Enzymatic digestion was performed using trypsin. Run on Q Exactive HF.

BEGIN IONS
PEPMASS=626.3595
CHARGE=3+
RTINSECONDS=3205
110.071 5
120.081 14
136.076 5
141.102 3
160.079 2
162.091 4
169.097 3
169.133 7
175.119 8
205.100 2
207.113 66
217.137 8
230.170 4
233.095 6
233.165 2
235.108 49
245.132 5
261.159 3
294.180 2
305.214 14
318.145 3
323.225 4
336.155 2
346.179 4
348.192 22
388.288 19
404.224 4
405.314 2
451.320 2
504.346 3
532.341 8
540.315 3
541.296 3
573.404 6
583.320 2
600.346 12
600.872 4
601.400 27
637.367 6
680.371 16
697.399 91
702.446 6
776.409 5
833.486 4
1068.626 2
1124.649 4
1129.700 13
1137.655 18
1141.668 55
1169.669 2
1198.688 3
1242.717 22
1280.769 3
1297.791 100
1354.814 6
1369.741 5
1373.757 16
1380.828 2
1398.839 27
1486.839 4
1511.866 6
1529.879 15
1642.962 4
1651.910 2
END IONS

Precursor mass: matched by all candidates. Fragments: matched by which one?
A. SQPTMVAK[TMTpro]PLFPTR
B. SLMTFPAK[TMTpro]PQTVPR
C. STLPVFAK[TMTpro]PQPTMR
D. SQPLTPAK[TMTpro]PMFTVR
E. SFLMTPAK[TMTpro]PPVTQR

E, namely SFLMTPAK[TMTpro]PPVTQR. Matched b and y ions: 1 for A, 6 for B, 1 for C, 1 for D and 12 for E.

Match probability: 99%
Peak assignments:
1297.791 y9
697.399 y6
207.113 a2
235.108 b2
601.400 int(PAK[TMTpro])
1398.839 y10
348.192 b3
680.371 y6-NH3
1529.879 y11
120.081 imm(F)
305.214 cleaved tag
1129.700 y7
600.346 y5
217.137 int(LM-CO)
175.119 y1
702.446 int(TPAK[TMTpro])
233.095 int(MT)
1511.866 y11-H2O
245.132 int(LM)
1642.962 y12
346.179 int(LMT)
404.224 y3
600.872 y8 2+
169.097 int(PA)
1280.769 y9-NH3
504.346 int(AK[TMTpro])
141.102 int(PA-CO)
261.159 int(FL)
205.100 int(MT-CO)
583.320 y5-NH3
1380.828 y10-H2O
294.180 int(PPV)
233.165 int(FL-CO)